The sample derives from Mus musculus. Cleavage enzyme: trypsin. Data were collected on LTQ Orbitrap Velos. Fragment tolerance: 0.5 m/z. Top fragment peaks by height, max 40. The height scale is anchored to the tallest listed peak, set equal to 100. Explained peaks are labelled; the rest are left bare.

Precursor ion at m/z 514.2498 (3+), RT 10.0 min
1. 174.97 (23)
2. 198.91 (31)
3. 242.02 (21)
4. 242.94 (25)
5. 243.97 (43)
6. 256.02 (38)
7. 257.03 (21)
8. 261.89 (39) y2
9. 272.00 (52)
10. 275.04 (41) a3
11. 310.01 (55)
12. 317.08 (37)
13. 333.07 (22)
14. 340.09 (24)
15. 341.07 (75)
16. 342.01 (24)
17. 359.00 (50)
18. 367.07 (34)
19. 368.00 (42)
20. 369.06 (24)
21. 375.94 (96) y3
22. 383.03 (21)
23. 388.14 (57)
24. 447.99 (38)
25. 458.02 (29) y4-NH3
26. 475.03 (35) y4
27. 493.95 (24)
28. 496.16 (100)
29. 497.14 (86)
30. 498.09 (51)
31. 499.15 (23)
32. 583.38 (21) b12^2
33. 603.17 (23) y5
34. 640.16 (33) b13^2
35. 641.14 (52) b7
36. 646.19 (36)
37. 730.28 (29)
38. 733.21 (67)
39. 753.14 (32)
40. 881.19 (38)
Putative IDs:
  KSSHGSGSPLQVNQD - strong, 90%
Chemical formula: C62H101N21O25 | Calculated monoisotopic mass: 1539.7277 Da | Precursor mass error: -0.1 ppm | Matched intensity: 23% | Cleavages seen: 5 of 14 | Source protein: LBH domain containing 1 (Lbhd1, A0A087WPA0) | Residues: 245-259 | Protein's organism: Mus musculus | Observed mass: 1539.728 Da | Order taken from the database: K1-G7, S8-L10, Q14-D15